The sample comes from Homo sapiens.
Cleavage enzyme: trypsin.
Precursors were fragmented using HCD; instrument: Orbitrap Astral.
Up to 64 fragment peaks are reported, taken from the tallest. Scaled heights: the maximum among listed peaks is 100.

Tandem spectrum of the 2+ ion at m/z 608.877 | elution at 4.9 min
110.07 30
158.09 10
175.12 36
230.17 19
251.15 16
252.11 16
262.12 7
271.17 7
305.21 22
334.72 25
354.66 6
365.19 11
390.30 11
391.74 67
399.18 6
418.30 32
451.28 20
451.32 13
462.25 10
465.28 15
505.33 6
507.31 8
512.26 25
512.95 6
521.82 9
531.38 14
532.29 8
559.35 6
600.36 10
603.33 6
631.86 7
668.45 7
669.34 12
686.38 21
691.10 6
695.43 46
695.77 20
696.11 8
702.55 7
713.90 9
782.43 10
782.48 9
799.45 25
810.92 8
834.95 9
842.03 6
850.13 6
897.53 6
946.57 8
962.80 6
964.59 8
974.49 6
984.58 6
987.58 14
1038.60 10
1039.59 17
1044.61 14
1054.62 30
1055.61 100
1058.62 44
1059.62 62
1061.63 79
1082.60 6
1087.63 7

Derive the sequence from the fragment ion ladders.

For the precursor at m/z 608.877 in charge state 2+, the neutral mass is 1215.739 Da.

Starting from water plus a proton (19.018), the y series reads from the C-terminus:
y1 175.12: +156.10 = R
y 686.38: +511.26 = an unresolved gap
y 799.45: +113.07 = L/I
Between the last y ion and the whole peptide (MH+): 417.30 = L/I with the terminal +304.21

The b ladder begins at 1.007 (a proton) and is read from the N-terminus:
b1 418.30: +417.29 = L/I with the terminal +304.21
b2 531.38: +113.08 = L/I
b3 668.45: +137.07 = H
b4 782.48: +114.03 = N
MH+ - H2O - last b ion: 416.26 = an unresolved gap

The complement of y 175.12 lies 260.15 from b 782.48: possibly F + L/I (order not shown)

These singly charged ions give only part of the sequence: [+304.2071]-LLHN<260.15>R. L = Leu or Ile.

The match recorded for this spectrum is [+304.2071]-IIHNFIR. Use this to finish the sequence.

Gap 260.15 -> FI (260.152)
The peptide's calculated mass is 1215.741 Da.

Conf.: 0.98
Assigned peaks: 110.07 Imm-H; 158.09 y1-17; 175.12 y1; 271.17 y2-17; 305.21 cleaved tag; 365.19 int(IHN); 390.30 a1; 391.74 b4(2+); 399.18 int(HNF); 418.30 b1; 465.28 b5(2+); 512.26 int(IHNF); 521.82 b6(2+); 531.38 b2; 532.29 y4-17; 600.36 precursor-17(2+); 668.45 b3; 669.34 y5-17; 686.38 y5; 782.43 y6-17; 782.48 b4; 799.45 y6